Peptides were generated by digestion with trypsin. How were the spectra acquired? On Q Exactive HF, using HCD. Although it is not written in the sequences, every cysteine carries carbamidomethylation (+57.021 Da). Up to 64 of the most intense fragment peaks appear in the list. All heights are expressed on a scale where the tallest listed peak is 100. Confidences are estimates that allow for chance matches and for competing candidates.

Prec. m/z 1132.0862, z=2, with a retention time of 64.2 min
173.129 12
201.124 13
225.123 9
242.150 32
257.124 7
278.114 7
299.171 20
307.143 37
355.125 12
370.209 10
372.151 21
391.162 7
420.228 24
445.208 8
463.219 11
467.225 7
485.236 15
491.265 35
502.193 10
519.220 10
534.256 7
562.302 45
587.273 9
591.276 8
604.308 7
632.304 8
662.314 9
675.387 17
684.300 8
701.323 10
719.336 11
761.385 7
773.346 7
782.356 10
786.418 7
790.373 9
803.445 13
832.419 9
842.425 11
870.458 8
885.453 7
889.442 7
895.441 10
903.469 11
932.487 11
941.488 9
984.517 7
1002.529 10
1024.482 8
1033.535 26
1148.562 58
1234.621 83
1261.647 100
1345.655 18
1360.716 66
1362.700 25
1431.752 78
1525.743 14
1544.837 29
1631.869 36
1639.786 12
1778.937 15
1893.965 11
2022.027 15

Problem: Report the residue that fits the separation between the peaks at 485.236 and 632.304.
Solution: A gap of 147.068 fits phenylalanine (F), residue mass 147.068.

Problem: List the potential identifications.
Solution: IQGADFSLAVLDTEQIAALCK [0.99]

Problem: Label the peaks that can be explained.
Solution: 307.143 is y2; 420.228 is y3; 491.265 is y4; 562.302 is y5; 675.387 is y6; 803.445 is y7; 932.487 is y8; 1033.535 is y9; 1148.562 is y10; 1261.647 is y11; 1360.716 is y12; 1431.752 is y13; 1544.837 is y14; 1631.869 is y15; 1778.937 is y16; 1893.965 is y17; 2022.027 is y19; 242.150 is b2; 299.171 is b3; 370.209 is b4; 485.236 is b5; 632.304 is b6; 719.336 is b7; 832.419 is b8; 1002.529 is b10; 786.418 is y7-NH3; 225.123 is b2-NH3; 467.225 is b5-H2O; 701.323 is b7-H2O; 885.453 is b9-H2O; 984.517 is b10-H2O; 604.308 is a6; 257.124 is int. QGA; 372.151 is int. QGAD; 391.162 is int. GADF
Likely also present: SLFDYNYQPLELTEEEFK, 2+, precursor 1133.03. Ions: 201.124 is b2; 463.219 is b4; 782.356 is y6; 895.441 is y7; 1024.482 is y8; 1234.621 is y10; 1525.743 is y12; 1639.786 is y13